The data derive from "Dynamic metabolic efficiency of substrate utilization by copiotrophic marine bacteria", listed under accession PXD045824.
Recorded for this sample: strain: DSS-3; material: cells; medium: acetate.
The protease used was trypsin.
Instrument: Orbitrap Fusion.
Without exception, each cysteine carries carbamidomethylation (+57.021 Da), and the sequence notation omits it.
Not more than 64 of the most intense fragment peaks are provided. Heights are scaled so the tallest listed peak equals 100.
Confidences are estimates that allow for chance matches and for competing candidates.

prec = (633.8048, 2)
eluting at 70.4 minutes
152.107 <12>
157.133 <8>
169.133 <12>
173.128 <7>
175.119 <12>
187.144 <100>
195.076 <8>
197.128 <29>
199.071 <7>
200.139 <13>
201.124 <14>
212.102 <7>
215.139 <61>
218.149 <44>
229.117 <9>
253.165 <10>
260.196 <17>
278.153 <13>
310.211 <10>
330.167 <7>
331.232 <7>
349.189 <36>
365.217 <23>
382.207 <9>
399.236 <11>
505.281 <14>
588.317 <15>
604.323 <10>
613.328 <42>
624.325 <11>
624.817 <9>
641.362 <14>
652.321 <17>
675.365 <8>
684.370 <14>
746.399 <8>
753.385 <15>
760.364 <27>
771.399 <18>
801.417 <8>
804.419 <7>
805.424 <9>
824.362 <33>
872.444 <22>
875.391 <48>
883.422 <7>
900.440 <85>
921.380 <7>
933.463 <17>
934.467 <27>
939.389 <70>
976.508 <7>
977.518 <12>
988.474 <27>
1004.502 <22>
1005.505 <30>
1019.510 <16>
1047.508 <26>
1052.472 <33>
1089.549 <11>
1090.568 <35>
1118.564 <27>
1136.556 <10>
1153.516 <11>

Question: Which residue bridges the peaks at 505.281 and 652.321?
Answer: Measured gap 147.040 versus residue mass 147.035: a match to methionine (M) with oxidation.

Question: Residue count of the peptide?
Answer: Residues: 12.

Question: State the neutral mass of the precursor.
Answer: From (m/z − 1.00728) × 2 we get 1265.595 Da.

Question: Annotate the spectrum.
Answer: y2+ +MK = 278.153; y3+ +A = 349.189; y5+ +GV = 505.281; y6+ +M[Oxidation] = 652.321; y8+ +GD = 824.362; y9+ +D = 939.389; y10+ +I = 1052.472; y11+ +T = 1153.516; b2+ +LT = 215.139; y6-CH4SO+ = 588.317; y8-CH4SO+ = 760.364; y9-CH4SO+ = 875.391; y9-H2O+ = 921.380; y10-CH4SO+ = 988.474; b2-H2O+ = 197.128; b3-H2O+ = 310.211; a2+ = 187.144; internal TID = 330.167

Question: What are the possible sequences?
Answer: LTIDGDM[Oxidation]GVAMK, probability 0.99
Likely co-fragmented peptide: RLEVDASEFAK, 2+, precursor 632.83. Ions: y2+ = 218.149; y3+ = 365.217; b3+ = 399.236; b5+ = 613.328; b6+ = 684.370; b7+ = 771.399; b8+ = 900.440; b9+ = 1047.508